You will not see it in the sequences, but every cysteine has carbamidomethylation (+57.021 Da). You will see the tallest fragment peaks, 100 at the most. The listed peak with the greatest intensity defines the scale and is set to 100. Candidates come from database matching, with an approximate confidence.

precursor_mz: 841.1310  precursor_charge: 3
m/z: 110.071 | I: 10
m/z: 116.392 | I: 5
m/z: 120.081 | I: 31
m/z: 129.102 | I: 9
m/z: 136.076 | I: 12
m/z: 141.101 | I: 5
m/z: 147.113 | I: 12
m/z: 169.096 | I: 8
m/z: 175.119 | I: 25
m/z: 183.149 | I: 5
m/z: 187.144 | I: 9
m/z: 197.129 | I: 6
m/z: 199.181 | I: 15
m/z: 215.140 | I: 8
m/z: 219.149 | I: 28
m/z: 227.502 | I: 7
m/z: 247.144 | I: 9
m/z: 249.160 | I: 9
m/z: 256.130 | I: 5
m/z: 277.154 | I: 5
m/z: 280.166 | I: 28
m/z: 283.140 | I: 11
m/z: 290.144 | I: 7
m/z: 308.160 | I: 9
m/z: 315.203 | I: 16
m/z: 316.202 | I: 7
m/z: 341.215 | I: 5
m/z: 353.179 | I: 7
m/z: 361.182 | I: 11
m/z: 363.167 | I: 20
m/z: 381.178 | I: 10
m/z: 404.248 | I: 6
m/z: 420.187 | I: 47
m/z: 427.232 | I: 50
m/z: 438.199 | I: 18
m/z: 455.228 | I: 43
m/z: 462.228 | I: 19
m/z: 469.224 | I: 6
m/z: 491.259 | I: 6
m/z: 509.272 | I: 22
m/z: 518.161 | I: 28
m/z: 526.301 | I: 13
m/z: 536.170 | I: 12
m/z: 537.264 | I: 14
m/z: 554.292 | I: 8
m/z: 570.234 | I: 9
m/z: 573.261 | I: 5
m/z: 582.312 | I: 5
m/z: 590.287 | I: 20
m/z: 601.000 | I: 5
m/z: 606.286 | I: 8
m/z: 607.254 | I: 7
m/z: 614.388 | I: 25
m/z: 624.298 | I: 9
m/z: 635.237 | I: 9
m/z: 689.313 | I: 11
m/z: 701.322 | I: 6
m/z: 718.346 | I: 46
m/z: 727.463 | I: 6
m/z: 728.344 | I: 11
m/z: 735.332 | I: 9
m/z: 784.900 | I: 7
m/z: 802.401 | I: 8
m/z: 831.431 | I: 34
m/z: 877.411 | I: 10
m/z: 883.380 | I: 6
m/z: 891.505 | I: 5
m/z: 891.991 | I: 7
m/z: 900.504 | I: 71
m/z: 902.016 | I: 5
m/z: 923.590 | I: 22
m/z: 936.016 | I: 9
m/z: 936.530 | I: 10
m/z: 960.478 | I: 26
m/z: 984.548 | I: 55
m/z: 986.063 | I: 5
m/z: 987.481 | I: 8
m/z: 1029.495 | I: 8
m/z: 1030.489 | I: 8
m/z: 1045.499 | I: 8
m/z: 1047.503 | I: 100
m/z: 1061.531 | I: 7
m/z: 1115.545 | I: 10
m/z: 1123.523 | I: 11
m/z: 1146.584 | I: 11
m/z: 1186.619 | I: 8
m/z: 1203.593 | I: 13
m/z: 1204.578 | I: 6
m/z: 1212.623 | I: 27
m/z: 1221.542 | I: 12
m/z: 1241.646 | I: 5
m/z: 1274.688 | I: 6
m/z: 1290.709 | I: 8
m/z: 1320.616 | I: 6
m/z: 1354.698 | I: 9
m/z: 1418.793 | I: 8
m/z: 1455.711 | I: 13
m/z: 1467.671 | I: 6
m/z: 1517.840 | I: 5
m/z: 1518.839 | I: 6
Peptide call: (-17.03)-QPVFVPAPGQVQETHPVLPLKEK (confidence 99%)
PTMs: cyclisation to pyroglutamate on the N-terminus
Elemental formula: C118H185N29O32
Monoisotopic mass: 2520.3740 Da
Intensity explained: 35%
Cleavages seen: 12 of 22
Species: Bos taurus
Measured neutral mass: 2520.371 Da
Peak assignments:
Imm-H 110.071
Imm-F 120.081
y1-H2O 129.102
y1 147.113
a3 280.166
int PGQ 283.140
b3 308.160
y3 404.248
a4 427.232
b4-NH3 438.199
b4 455.228
a5 526.301
b5-NH3 537.264
b5 554.292
y5 614.388
y6 727.463
b8-NH3 802.401
y16-H2O^2 891.505
y16-NH3^2 891.991
y16^2 900.504
y8 923.590
y17^2 936.016
y18^2 984.548
b10-NH3 987.481
y12 1418.793
y13 1517.840
y13 M+1 1518.839

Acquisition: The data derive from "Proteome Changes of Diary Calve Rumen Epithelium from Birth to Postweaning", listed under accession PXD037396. Sample organism: Bos taurus. Sample conditions: strain: Holstein; material: rumen epithelium. The peptides come from proteins digested with trypsin. Instrument and fragmentation method: Q Exactive HF, HCD.